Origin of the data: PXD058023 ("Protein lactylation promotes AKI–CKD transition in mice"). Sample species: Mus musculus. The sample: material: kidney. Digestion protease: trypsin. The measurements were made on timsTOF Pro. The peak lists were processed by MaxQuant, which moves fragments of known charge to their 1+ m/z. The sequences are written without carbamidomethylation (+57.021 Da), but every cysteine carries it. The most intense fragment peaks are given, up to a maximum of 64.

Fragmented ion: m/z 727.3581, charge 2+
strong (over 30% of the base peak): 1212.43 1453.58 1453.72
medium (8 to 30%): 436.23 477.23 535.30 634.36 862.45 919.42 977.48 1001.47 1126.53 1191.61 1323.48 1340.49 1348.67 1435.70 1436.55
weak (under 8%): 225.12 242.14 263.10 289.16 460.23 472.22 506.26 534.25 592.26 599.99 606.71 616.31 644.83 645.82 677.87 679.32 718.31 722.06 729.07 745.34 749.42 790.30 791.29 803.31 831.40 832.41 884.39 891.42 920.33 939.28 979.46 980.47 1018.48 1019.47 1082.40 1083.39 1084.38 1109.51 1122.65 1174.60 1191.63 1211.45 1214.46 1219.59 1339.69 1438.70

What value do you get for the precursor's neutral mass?
By the relation M = (m/z − 1.00728) × 2, M is 1452.702 Da.

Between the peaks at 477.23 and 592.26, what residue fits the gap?
The step is 115.03; aspartate (D) has residue mass 115.03 and matches it.

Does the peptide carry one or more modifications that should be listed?
Yes, the peptide has hydroxyisobutyrylation on K3.

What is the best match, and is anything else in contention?
DFK[+86.0368]DNNVVFNR
Confidence in the match: fairly confident, 90%

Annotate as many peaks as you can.
y_2+ = 289.16; y_3+ = 436.23; y_4+ = 535.30; y_5+ = 634.36; y_7+ = 862.45; y_8+ = 977.48; y_9+ = 1191.61; b_2+ = 263.10; b_3+ = 477.23; b_4+ = 592.26; b_7+ = 919.42; b_8+ = 1018.48; y_9-NH3+ = 1174.60; b_6-NH3+ = 803.31; b_8-NH3+ = 1001.47; a_7+ = 891.42

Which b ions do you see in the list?
b2, b3, b4, b7 and b8.

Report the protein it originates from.
Mitochondrial import inner membrane translocase subunit TIM44 (Timm44, O35857), residues 247 to 257.

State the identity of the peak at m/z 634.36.
The identity of the m/z 634.36 peak is y_5+: the last 5 residues (VVFNR), charge 1+.